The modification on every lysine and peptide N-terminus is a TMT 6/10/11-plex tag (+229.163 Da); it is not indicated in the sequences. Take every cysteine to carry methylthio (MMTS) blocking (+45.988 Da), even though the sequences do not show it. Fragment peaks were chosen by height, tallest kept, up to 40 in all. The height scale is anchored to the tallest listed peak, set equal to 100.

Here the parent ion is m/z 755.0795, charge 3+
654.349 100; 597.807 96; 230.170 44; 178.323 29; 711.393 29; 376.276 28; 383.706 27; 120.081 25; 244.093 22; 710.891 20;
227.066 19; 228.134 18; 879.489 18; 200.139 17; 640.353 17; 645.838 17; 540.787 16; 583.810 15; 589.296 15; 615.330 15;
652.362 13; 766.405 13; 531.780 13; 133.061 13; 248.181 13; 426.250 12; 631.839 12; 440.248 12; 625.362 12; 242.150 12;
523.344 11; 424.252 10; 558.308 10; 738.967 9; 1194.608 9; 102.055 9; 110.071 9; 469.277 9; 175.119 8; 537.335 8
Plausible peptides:
1. GHLDNISNNLLIGAINIEN [firm, 99%]
Mods: only the fixed ones
Monoisotopic mass: 2262.2171 Da
Error: -0.2 ppm
Explained intensity: 70%
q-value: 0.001
Source protein: Aconitate hydratase, mitochondrial (Aco2, Q99KI0)
Position in protein: 608-626
Taxon: Mus musculus
Neutral mass: 2262.217 Da
Interpreted peaks: {"102.06": "immonium E", "110.07": "immonium H", "133.06": "y1", "200.14": "internal NI-CO", "228.13": "internal NI", "230.17": "intact tag", "242.15": "internal IGA", "244.09": "y2-H2O", "383.71": "b5 2+", "424.25": "b2", "440.25": "b6 2+", "531.78": "b8-H2O 2+", "537.34": "b3", "540.79": "b8 2+", "589.30": "b9-NH3 2+", "597.81": "b9 2+", "645.84": "b10-NH3 2+", "652.36": "b4", "654.35": "b10 2+", "710.89": "b11 2+", "711.39": "b11 2+ M+1", "766.41": "b5", "879.49": "b6", "1194.61": "b9"}

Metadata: Sample: Mus musculus. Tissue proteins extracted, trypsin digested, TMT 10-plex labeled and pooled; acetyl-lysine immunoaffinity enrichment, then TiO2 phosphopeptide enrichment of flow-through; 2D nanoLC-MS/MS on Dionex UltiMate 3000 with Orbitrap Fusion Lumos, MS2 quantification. Proteolysis: trypsin. The mass spectrometer was Orbitrap Fusion Lumos.